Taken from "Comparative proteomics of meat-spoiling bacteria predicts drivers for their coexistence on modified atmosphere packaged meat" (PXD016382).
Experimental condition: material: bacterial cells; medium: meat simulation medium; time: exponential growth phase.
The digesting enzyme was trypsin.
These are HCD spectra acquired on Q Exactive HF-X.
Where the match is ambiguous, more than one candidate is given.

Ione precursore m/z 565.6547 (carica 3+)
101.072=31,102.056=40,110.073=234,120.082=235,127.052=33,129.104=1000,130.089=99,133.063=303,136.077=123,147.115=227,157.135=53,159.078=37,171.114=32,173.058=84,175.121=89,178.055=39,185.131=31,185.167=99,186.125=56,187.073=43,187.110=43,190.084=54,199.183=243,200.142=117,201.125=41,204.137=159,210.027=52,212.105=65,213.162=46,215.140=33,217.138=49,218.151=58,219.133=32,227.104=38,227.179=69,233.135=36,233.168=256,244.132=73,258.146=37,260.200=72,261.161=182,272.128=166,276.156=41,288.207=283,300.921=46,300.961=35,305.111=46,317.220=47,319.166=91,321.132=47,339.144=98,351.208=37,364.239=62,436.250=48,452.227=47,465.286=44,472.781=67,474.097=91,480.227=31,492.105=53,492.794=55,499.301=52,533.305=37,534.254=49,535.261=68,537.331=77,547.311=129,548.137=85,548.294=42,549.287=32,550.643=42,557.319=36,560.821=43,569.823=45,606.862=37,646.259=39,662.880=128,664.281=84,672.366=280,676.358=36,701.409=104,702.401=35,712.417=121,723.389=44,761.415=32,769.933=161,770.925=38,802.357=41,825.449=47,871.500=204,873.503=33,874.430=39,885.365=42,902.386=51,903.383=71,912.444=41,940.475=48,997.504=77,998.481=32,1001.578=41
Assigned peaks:
* 147.115 = y1
* 204.137 = y2
* 317.220 = y3
* 701.409 = y7
* 351.208 = y7^2+
* 1001.578 = y10
* 569.823 = y11^2+
* 662.880 = y13^2+
* 712.417 = y14^2+
* 769.933 = y15^2+
* 272.128 = b2
* 130.089 = y1-NH3
* 186.125 = y2-H2O
* 187.110 = y2-NH3
* 492.794 = y10-NH3^2+
* 560.821 = y11-H2O^2+
* 761.415 = y15-NH3^2+
* 676.358 = b6-H2O
* 129.104 = a1
* 244.132 = a2
* 110.073 = Imm-H
Top hit: [Carbamidomethyl]-VDVSVHTAKPGMVIGK
Reliability: 85%
Runners-up: something unlisted - 15%
Formula: C74H127N21O22S
Calculated mass: 1693.9185 Da
Share of listed intensity explained: 33%
Backbone bonds with an ion: 9 of 15
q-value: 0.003